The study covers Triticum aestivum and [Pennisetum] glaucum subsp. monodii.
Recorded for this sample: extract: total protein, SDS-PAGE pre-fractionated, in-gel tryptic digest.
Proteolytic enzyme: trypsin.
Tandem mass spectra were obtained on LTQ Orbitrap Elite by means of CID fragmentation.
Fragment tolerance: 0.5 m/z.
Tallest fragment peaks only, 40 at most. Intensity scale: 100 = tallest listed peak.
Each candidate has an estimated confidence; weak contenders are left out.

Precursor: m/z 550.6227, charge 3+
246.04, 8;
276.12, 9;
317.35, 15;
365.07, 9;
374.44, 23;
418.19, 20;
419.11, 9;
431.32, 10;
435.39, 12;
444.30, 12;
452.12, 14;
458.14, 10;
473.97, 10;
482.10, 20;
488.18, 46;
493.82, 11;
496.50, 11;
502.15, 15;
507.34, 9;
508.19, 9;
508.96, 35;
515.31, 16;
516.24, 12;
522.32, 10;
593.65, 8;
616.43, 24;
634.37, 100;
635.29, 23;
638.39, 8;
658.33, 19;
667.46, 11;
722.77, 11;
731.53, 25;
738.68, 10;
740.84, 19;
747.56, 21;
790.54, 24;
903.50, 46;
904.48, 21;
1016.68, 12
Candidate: GLFQSDAALITDTAAR [0.99]
Formula: C71H116N20O25
Calculated mass: 1648.8420 Da
Mass error: +2.6 ppm
Bonds covered: 9 of 15
Measured neutral mass: 1648.846 Da
Residues whose order the peaks leave open: G1-L2, F3-D6, T11-D12
Fragment assignments:
246.04, 8 y2;
276.12, 9 ?;
317.35, 15 y3;
365.07, 9 ?;
374.44, 23 y7(2+);
418.19, 20 y4;
419.11, 9 ?;
431.32, 10 ?;
435.39, 12 ?;
444.30, 12 ?;
452.12, 14 ?;
458.14, 10 ?;
473.97, 10 ?;
482.10, 20 ?;
488.18, 46 ?;
493.82, 11 ?;
496.50, 11 ?;
502.15, 15 y10(2+);
507.34, 9 ?;
508.19, 9 ?;
508.96, 35 b10(2+);
515.31, 16 b5-18 or y5-18;
516.24, 12 ?;
522.32, 10 ?;
593.65, 8 ?;
616.43, 24 y6-18;
634.37, 100 y6;
635.29, 23 y6 M+1;
638.39, 8 ?;
658.33, 19 ?;
667.46, 11 ?;
722.77, 11 ?;
731.53, 25 ?;
738.68, 10 b15(2+);
740.84, 19 y14(2+);
747.56, 21 y7;
790.54, 24 b8;
903.50, 46 b9;
904.48, 21 b9 M+1;
1016.68, 12 b10